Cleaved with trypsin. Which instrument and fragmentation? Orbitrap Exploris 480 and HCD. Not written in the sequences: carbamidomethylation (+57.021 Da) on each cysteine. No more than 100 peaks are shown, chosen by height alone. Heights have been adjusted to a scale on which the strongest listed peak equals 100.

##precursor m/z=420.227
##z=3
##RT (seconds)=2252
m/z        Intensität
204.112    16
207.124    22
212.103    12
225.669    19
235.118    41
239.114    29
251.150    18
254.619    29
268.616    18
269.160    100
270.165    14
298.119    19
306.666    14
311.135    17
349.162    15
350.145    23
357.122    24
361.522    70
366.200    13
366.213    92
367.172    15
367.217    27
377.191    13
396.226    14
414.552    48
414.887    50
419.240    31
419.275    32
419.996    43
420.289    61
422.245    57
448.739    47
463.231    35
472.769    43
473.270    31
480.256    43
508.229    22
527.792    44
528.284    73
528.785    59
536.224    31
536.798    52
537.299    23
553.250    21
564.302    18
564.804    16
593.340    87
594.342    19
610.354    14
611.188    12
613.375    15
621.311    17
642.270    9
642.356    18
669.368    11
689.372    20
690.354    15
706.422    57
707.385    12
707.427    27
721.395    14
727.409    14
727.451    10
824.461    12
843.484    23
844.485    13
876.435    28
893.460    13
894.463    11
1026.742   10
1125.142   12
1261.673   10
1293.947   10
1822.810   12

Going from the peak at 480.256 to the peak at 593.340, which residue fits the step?
A difference of 113.084 is observed; it matches leucine or isoleucine (L/I), residue mass 113.084.

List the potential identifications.
WQTHLINPHI (99%)

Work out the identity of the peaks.
269.160 [y2], 366.213 [y3], 593.340 [y5], 528.284 [y9-NH3(2+)], 528.785 [y9-NH3(2+) iso1], 706.422 [y6], 422.245 [y7(2+)], 536.798 [y9(2+)], 414.887 [precursor-NH3(3+) iso1], 414.552 [precursor-NH3(3+)], 527.792 [y9-H2O(2+)], 480.256 [y4], 472.769 [y8(2+)], 235.118 [int(PH)], 463.231 [y4-NH3], 473.270 [y8(2+) iso1], 536.224 [b4-NH3], 239.114 [int(TH)], 876.435 [b7-NH3], 707.427 [y6 iso1], 367.217 [y3 iso1], 843.484 [y7], 537.299 [y9(2+) iso1], 207.124 [int(PH-CO)], 553.250 [b4], 298.119 [b2-NH3], 594.342 [y5 iso1], 268.616 [b4-NH3(2+)], 251.150 [y2-H2O], 367.172 [int(QTH)], 349.162 [int(NPH)], 270.165 [y2 iso1], 844.485 [y7 iso1], 893.460 [b7], 212.103 [int(NP)], 894.463 [b7 iso1]

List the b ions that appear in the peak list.
b4 and b7.